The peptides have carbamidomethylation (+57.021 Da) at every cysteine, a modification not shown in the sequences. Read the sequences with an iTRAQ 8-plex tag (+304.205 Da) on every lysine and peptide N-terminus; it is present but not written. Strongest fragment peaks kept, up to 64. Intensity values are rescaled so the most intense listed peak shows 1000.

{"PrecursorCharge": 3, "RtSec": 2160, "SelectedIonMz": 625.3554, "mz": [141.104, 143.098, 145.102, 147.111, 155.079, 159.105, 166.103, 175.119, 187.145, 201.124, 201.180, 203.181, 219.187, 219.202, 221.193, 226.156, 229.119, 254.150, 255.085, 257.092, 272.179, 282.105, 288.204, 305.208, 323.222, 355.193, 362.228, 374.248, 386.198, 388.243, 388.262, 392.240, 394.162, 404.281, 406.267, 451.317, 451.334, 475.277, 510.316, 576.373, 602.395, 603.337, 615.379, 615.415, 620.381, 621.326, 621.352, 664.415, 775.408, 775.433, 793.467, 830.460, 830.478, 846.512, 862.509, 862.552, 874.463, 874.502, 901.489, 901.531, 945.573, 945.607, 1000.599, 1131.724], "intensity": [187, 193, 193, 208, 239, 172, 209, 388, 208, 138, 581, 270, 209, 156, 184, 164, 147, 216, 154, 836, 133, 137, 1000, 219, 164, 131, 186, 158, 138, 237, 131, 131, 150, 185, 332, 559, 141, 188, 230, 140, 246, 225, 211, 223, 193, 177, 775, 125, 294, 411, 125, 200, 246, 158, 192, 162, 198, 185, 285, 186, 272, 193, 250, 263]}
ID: STQPGVVASQVLDLR, probability 0.99
Elemental formula: C74[13C]7H140N23[15N]O26
Explained intensity: 26%
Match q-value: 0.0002
Taxon: Felis catus
Measured neutral mass: 1873.044 Da
Order not fixed by the main ion series: T2-Q3, P4-G5, V7-A8, S9-Q10, V11-D13
Peaks accounted for: 175.119 (y1), 288.204 (y2), 615.379 (y5), 830.478 (y7), 392.240 (b1), 621.352 (b3), 775.433 (b5), 874.502 (b6), 386.198 (y3-NH3), 475.277 (b2-H2O), 603.337 (b3-H2O), 254.150 (PGV internal)

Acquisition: Taxon: Felis catus. Proteins were proteolysed with trypsin. MS instrument: TripleTOF 5600.